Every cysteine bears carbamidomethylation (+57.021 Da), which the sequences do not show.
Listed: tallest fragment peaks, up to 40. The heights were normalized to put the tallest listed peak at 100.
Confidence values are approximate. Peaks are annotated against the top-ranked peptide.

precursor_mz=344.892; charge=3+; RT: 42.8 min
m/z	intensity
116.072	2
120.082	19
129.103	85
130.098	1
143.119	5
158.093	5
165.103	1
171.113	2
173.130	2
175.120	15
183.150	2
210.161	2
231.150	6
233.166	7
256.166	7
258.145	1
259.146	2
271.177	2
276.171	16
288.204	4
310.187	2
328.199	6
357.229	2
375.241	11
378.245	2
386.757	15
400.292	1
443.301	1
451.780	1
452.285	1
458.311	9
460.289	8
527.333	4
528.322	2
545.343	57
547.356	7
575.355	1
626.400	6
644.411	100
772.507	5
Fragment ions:
y1 +R: 175.120
y2 +I: 288.204
y4 +LG: 458.311
y5 +S: 545.343
y6 +V: 644.411
y7 +K: 772.507
y7++: 386.757
y8++ +F: 460.289
b5: 575.355
y1-NH3: 158.093
y2-NH3: 271.177
y3-NH3: 328.199
y5-H2O: 527.333
y6-H2O: 626.400
y7-NH3++: 378.245
y8-NH3++: 451.780
a2: 233.166
internal LG-CO: 143.119
internal LG: 171.113
internal SLG: 258.145
internal FK: 276.171
internal FKV: 375.241
imm F: 120.082
y8-NH3++ iso1: 452.285
Ranking:
1) IFKVSLGIR (prob. 0.99)
Bond coverage: 7 of 8
From protein: Beta-1,3-galactosyltransferase 2 (B3GALT2, O43825)
Taxon: Homo sapiens
Measured neutral mass: 1031.654 Da
Residues the ladder does not order: L6-G7

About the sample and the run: Organism: Homo sapiens. Protein digestion was performed with trypsin. MS2 fragmentation method: HCD.